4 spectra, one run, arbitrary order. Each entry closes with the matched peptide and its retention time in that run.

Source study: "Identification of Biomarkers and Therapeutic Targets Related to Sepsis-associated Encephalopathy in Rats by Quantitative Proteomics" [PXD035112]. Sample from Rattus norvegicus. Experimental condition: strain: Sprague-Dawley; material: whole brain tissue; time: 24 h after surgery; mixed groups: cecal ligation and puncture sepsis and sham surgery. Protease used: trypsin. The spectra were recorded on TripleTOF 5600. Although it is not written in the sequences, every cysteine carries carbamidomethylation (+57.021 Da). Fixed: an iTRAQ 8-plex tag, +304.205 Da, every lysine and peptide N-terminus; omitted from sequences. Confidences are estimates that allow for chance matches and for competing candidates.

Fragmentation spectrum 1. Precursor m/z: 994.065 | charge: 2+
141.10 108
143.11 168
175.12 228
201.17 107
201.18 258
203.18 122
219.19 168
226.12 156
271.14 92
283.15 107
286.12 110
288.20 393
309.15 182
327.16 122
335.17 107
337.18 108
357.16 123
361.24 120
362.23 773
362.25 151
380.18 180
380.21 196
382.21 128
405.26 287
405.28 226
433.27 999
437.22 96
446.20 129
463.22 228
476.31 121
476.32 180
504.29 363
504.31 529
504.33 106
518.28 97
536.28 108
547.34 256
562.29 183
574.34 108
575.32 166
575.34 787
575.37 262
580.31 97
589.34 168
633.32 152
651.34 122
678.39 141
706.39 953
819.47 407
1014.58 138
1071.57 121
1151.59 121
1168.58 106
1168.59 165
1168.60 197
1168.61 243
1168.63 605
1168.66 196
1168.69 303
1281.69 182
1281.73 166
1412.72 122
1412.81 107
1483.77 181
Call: GAAAMIPGPQTVATEIR
Certainty: 99%
Also possible: none close
Assignments: 175.12 (y(1)) | 288.20 (y(2)) | 362.23 (b(1)) | 405.28 (a(2)) | 433.27 (b(2)) | 476.31 (a(3)) | 504.31 (b(3)) | 518.28 (y(4)) | 575.34 (b(4)) | 589.34 (y(5)) | 678.39 (a(5)) | 706.39 (b(5)) | 819.47 (b(6)) | 1071.57 (y(10)) | 1151.59 (y(11)-NH3) | 1168.63 (y(11)) | 1281.69 (b(11)-H2O) | 1281.73 (y(12)) | 1483.77 (y(14))
RT (min): 34.9

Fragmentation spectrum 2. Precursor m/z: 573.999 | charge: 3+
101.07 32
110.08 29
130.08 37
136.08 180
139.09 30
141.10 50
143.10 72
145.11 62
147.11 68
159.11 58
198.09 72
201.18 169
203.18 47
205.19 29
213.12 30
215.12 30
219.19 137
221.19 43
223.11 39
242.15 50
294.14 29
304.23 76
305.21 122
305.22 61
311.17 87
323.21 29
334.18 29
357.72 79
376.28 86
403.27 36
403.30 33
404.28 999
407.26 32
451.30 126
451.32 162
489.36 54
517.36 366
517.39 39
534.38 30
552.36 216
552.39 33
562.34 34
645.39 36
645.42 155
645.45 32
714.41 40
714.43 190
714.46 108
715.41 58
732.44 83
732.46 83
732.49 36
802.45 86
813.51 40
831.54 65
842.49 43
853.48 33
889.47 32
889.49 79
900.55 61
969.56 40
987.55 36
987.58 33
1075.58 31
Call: VIQSVSSYTK
Certainty: 99%
Also possible: none close
Assignments: 101.07 (Q immonium) | 136.08 (Y immonium) | 242.15 (int. IQ) | 376.28 (a(1)) | 404.28 (b(1)) | 451.32 (y(1)) | 489.36 (a(2)) | 517.36 (b(2)) | 552.36 (y(2)) | 645.42 (b(3)) | 714.43 (b(4)-H2O) | 715.41 (y(3)) | 732.46 (b(4)) | 802.45 (y(4)) | 813.51 (b(5)-H2O) | 831.54 (b(5)) | 889.49 (y(5)) | 900.55 (b(6)-H2O) | 987.58 (b(7)-H2O) | 1075.58 (y(7))
RT (min): 22.9

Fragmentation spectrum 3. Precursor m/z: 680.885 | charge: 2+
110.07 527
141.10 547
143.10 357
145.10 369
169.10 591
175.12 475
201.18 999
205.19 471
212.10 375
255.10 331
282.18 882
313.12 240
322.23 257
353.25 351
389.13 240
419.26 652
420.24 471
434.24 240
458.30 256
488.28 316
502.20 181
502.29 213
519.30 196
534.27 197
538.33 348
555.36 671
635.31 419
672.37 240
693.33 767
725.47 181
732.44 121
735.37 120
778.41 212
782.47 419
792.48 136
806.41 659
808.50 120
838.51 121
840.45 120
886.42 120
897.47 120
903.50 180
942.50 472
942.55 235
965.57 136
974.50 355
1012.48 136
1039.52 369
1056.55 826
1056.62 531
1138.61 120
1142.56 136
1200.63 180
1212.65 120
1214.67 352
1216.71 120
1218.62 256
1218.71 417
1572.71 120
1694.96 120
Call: NCGGIPALVR
Certainty: 99%
Also possible: none close
Assignments: 175.12 (y(1)) | 282.18 (int. IPA) | 419.26 (b(1)) | 458.30 (y(4)) | 538.33 (y(5)-NH3) | 555.36 (y(5)) | 672.37 (prec-NH3^2) | 693.33 (b(4)) | 725.47 (y(7)) | 778.41 (a(5)) | 782.47 (y(8)) | 806.41 (b(5)) | 942.50 (y(9)) | 974.50 (b(7))
RT (min): 16.0

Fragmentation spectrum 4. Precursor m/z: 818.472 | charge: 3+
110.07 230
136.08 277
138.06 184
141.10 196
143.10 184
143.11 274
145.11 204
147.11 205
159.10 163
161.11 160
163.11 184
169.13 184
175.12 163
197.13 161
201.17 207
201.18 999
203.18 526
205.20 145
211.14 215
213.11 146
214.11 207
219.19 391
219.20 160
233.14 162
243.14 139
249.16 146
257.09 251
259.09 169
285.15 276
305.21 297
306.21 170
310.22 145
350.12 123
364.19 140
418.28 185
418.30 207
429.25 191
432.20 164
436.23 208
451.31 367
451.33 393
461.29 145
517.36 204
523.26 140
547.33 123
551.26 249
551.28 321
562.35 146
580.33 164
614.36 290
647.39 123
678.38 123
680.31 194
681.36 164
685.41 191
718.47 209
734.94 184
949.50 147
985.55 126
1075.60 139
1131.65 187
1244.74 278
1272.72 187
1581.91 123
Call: MDELRPLIPVLEEYK
Certainty: 99%
Also possible: none close
Assignments: 136.08 (Y immonium) | 305.21 (tag ion) | 451.33 (y(1)) | 551.28 (b(2)) | 580.33 (b(7)^2) | 680.31 (b(3)) | 685.41 (b(9)^2) | 734.94 (b(10)^2) | 949.50 (b(5)) | 985.55 (y(5)) | 1244.74 (a(8)) | 1272.72 (b(8)) | 1581.91 (b(11))
RT (min): 61.1